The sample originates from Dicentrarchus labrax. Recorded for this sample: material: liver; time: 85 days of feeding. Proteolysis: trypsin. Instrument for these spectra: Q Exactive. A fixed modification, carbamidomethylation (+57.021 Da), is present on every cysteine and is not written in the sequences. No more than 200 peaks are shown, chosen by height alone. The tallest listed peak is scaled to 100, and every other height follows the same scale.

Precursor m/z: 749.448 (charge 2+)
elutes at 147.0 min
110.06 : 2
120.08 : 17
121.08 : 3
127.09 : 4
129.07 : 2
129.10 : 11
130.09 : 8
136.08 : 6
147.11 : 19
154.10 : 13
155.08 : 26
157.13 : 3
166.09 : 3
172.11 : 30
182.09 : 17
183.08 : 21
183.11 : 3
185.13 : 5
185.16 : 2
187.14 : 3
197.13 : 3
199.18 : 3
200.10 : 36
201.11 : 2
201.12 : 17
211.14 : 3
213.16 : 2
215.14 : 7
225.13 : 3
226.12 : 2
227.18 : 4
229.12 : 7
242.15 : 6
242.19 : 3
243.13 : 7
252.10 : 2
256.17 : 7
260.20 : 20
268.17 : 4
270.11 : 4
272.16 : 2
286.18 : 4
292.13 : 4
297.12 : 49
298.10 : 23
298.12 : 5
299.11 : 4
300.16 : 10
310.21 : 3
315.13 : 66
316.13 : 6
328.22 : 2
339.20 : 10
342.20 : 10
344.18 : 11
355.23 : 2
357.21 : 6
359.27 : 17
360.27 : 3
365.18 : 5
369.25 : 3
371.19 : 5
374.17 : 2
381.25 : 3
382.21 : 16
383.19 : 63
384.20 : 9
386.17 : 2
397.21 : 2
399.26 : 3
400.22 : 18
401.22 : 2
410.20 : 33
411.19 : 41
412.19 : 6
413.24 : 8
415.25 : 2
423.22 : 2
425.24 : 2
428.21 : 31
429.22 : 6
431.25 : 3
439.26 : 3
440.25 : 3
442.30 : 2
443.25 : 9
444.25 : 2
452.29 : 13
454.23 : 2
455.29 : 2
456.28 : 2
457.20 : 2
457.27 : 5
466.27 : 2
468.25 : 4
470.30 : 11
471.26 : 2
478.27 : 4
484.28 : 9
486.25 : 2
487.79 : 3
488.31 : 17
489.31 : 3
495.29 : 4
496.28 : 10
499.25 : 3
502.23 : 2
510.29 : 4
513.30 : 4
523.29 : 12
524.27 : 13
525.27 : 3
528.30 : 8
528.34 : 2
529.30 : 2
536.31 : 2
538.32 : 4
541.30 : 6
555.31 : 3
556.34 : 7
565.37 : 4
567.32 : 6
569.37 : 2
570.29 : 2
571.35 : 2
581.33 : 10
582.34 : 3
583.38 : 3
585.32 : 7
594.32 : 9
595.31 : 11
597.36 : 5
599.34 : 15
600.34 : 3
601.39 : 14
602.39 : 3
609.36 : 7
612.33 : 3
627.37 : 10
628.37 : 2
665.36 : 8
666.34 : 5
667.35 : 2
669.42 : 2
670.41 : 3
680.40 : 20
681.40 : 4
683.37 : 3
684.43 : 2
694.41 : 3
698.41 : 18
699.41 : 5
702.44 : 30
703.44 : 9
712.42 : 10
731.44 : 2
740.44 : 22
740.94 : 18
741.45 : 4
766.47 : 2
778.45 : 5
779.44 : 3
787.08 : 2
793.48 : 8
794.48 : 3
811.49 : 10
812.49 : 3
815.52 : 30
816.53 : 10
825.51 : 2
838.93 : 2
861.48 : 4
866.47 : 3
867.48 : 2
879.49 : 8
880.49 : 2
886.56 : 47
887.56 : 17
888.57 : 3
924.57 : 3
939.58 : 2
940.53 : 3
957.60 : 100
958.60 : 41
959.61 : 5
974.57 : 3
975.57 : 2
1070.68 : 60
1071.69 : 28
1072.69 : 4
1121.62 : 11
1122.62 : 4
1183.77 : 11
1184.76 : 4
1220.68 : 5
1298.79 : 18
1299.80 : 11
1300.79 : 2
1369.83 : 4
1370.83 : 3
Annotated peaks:
  129.10 y1-H2O
  130.09 y1-NH3
  147.11 y1
  157.13 IA-CO internal
  172.11 a2
  182.09 b2-H2O
  183.08 b2-NH3
  185.13 IA internal
  185.16 VL-CO internal
  187.14 LT-CO internal
  197.13 LT-H2O internal
  199.18 II-CO internal
  200.10 b2
  201.11 b2 13C
  201.12 DI-CO internal
  213.16 VL internal
  215.14 LT internal
  227.18 II internal
  229.12 DI internal
  242.19 y2-H2O
  243.13 LE internal
  256.17 IAA internal
  260.20 y2
  268.17 ALT-H2O internal
  286.18 ALT internal
  297.12 b3-H2O
  298.10 b3-NH3
  298.12 b3-H2O 13C
  299.11 b3-NH3 13C
  300.16 ADI internal
  310.21 LTL-H2O internal
  315.13 b3
  316.13 b3 13C
  328.22 LTL internal
  342.20 DII internal
  344.18 TLE internal
  357.21 AALT internal
  359.27 y3
  360.27 y3 13C
  369.25 IIAA internal
  399.26 y7-H2O++
  400.22 a4
  401.22 a4 13C
  410.20 b4-H2O
  411.19 b4-NH3
  412.19 b4-NH3 13C
  413.24 ADII internal
  428.21 b4
  429.22 b4 13C
  443.25 TLEV internal
  444.25 TLEV internal 13C
  455.29 LEVL internal
  457.27 LTLE internal
  470.30 y4-H2O
  488.31 y4
  489.31 y4 13C
  513.30 a5
  523.29 b5-H2O
  524.27 b5-NH3
  525.27 b5-NH3 13C
  541.30 b5
  583.38 y5-H2O
  594.32 b6-H2O
  595.31 b6-NH3
  601.39 y5
  602.39 y5 13C
  612.33 b6
  665.36 b7-H2O
  666.34 b7-NH3
  667.35 b7-NH3 13C
  683.37 b7
  684.43 y6-H2O
  702.44 y6
  703.44 y6 13C
  740.44 precursor-H2O++
  740.94 precursor-H2O++ 13C
  741.45 precursor-H2O++ 13C2
  778.45 b8-H2O
  779.44 b8-H2O 13C
  815.52 y7
  816.53 y7 13C
  879.49 b9-H2O
  880.49 b9-H2O 13C
  886.56 y8
  887.56 y8 13C
  888.57 y8 13C2
  939.58 y9-H2O
  957.60 y9
  958.60 y9 13C
  959.61 y9 13C2
  1070.68 y10
  1071.69 y10 13C
  1072.69 y10 13C2
  1121.62 b11-H2O
  1122.62 b11-H2O 13C
  1183.77 y11
  1220.68 b12-H2O
  1298.79 y12
  1299.80 y12 13C
  1300.79 y12 13C2
  1369.83 y13
  1370.83 y13 13C
Proposed sequence: QADIIAALTLEVLK, probability 0.99
PTMs: none
Elemental formula: C68H120N16O21
Monoisotopic mass: 1496.8814 Da
Backbone bonds with an ion: 13 of 13
Source protein: Histidine ammonia-lyase (hal, A0A8C4IDN4)
Taxon: Dicentrarchus labrax